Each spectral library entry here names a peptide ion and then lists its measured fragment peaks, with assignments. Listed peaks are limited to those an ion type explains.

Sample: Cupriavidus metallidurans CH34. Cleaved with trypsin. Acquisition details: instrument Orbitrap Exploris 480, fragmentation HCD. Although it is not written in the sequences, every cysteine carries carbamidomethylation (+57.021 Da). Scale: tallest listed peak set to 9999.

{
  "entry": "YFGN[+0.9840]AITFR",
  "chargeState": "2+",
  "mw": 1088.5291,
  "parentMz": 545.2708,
  "masses": [120.08, 129.11, 136.08, 158.09, 175.12, 187.14, 197.13, 215.14, 244.09, 249.13, 283.14, 305.16, 406.21, 423.23, 536.32, 607.35, 722.38, 762.38, 779.40, 926.48],
  "heights": [5912, 319, 9999, 596, 2783, 387, 281, 466, 304, 291, 3386, 304, 353, 416, 388, 2428, 899, 302, 4829, 1075],
  "ann": ["imm. F", "imm. R", "imm. Y", "y1-NH3+", "y1+", "internal IT-CO", "internal IT-H2O", "internal IT", "internal GN[+0.9840]A", "internal TF", "a2+", "y2-NH3+", "y3-NH3+", "y3+", "y4+", "y5+", "y6+", "y7-NH3+", "y7+", "y8+"]
}
Estimated probability: 99%

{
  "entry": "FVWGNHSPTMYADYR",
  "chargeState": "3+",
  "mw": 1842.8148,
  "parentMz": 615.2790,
  "masses": [158.09, 159.09, 175.12, 185.09, 219.15, 225.10, 247.14, 252.11, 309.13, 321.16, 338.18, 396.16, 453.21, 495.21, 524.24, 611.77, 687.31, 790.83, 799.34, 799.84, 919.39, 998.44, 1016.45, 1103.48, 1240.54],
  "heights": [596, 3656, 2986, 516, 8904, 972, 1426, 540, 566, 549, 9999, 638, 496, 603, 1185, 440, 1511, 488, 487, 582, 652, 495, 5549, 2640, 423],
  "ann": ["y1-NH3+", "imm. W", "y1+", "internal SP", "a2+", "internal HS", "b2+", "internal NH", "internal GNH", "y2-NH3+", "y2+", "internal GNHS", "y3+", "internal WGNH", "y4+", "y10-H2O++", "y5+", "y13-NH3++", "y13++", "y13++ isotope", "y7+", "y8-H2O+", "y8+", "y9+", "y10+"]
}
Estimated probability: 99%

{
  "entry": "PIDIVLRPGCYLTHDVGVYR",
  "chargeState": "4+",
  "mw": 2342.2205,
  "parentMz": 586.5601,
  "masses": [175.12, 183.15, 211.14, 321.16, 326.17, 328.19, 423.22, 473.74, 494.27, 593.34, 673.37, 708.37, 711.70, 845.43, 903.45, 946.47, 952.99, 1009.54],
  "heights": [3982, 9999, 1409, 1658, 2472, 1369, 1801, 1834, 2685, 3919, 1328, 4858, 2028, 1928, 1188, 2992, 2000, 2113],
  "ann": ["y1+", "a2+", "b2+", "y2-NH3+", "b3+", "internal DIV", "y7++", "y8++", "y4+", "y5+", "y17+++", "y6+", "y18+++", "y7+", "y15++", "y8+", "y16++", "y17++"]
}
Estimated probability: 99%

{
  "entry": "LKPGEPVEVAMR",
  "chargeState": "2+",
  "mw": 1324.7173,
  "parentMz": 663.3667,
  "masses": [175.12, 242.19, 284.12, 326.17, 401.22, 476.26, 542.78, 801.43, 930.47, 987.49, 1084.54],
  "heights": [1401, 580, 3620, 451, 989, 841, 2280, 7123, 657, 2170, 9999],
  "ann": ["y1+", "b2+", "internal PGE", "internal EPV", "y7++", "y4+", "y10++", "y7+", "y8+", "y9+", "y10+"]
}
Estimated probability: 99%

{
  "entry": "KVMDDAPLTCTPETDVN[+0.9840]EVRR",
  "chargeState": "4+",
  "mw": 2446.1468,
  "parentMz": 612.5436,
  "masses": [175.12, 181.10, 199.11, 211.14, 227.10, 262.09, 280.17, 337.68, 379.18, 387.22, 405.87, 433.14, 443.18, 486.74, 495.25, 559.33, 559.78, 589.27, 599.79, 608.30, 642.29, 658.83, 660.30, 674.36, 738.84, 773.42, 789.37, 870.43, 885.43, 953.47],
  "heights": [3991, 690, 1084, 1329, 1192, 788, 1712, 1665, 1026, 4150, 1014, 1671, 2296, 781, 2839, 2868, 1290, 1359, 740, 9276, 1210, 2403, 9999, 2004, 2617, 1478, 3488, 2524, 889, 865],
  "ann": ["y1+", "internal TP-H2O", "internal TP", "b2-NH3+", "internal PE", "internal TC", "y4++", "y5++", "b7++", "y6++", "y10+++", "internal MDDA", "internal PETD", "y8-NH3++", "y8++", "y4+", "y9++", "b5+", "y10-NH3++", "y10++", "b6-H2O+", "y11++", "b6+", "y5+", "y12++", "y6+", "y13++", "b8+", "y15-H2O++", "b9-H2O+"]
}
Estimated probability: 99%